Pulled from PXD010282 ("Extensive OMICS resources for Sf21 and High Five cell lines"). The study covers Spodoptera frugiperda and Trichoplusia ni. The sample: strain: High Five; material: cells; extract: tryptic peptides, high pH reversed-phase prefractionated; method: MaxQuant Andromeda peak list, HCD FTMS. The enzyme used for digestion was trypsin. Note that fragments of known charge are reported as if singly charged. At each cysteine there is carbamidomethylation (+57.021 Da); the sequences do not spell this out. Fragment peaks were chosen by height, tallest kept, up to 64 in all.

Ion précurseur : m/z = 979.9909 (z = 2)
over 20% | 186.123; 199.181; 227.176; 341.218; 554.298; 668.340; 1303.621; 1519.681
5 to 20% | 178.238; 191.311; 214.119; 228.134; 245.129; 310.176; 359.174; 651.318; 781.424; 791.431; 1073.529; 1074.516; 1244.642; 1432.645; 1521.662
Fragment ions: [(186.123, "int(NV-CO)"), (199.181, "a(2)"), (214.119, "int(NV)"), (227.176, "b(2)"), (228.134, "int(IN)"), (245.129, "int(PF)"), (310.176, "y(2)"), (341.218, "b(3)"), (359.174, "int(NPF)"), (554.298, "y(4)"), (651.318, "y(5)-NH3"), (668.340, "y(5)"), (781.424, "y(6)"), (1073.529, "y(8)"), (1303.621, "y(10)")]
Best candidate: LINVSETEYEINPFYK (firm)
Modifications: none | Intensity explained: 77% | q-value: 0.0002 | Protein: X-ray repair cross-complementing protein 6-like (LOC113494785, A0A7E5VL89) | Residues the ladder does not order: V4-E6, T7-E8, Y9-E10, P13-F14, Y15-K16